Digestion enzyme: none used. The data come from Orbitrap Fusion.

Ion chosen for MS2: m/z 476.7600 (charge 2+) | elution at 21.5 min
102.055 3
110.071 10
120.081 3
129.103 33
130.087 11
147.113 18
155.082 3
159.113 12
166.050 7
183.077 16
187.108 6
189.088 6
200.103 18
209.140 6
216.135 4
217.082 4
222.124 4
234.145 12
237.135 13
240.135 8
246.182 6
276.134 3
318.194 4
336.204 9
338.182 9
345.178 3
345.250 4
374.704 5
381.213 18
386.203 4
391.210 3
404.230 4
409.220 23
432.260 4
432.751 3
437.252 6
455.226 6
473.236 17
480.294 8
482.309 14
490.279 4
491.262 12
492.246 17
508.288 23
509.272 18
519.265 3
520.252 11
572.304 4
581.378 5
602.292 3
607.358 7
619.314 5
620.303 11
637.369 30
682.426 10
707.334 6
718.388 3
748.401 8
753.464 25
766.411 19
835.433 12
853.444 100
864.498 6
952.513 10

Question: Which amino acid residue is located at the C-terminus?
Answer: K, lysine.

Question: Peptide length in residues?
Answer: Peptide length = 8 residues.

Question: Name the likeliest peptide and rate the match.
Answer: VSEKQFSK
Probability correct: 0.99

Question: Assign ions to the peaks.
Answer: imm. E 102.06, imm. F 120.08, y1-H2O 129.10, y1-NH3 130.09, y1 147.11, a2 159.11, b2 187.11, SE-CO internal 189.09, y2-H2O 216.14, SE internal 217.08, y2 234.15, QF internal 276.13, SEK internal 345.18, y6-H2O 2+ 374.70, y3 381.21, EKQ internal 386.20, KQF internal 404.23, SEKQ internal 473.24, y4-H2O 491.26, y4-NH3 492.25, y4 509.27, b5 572.30, y5 637.37, y6-H2O 748.40, y6 766.41, y7-H2O 835.43, y7 853.44, prec 952.51

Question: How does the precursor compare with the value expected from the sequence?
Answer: Theoretical m/z = 476.7585, thus error = +3.0 ppm.

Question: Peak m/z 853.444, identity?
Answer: You are looking at y7 at m/z 853.444, which corresponds to the last 7 residues (SEKQFSK), charge 1+.

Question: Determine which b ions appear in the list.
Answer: b2 and b5.

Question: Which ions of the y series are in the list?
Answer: y1, y2, y3, y4, y5, y6 and y7.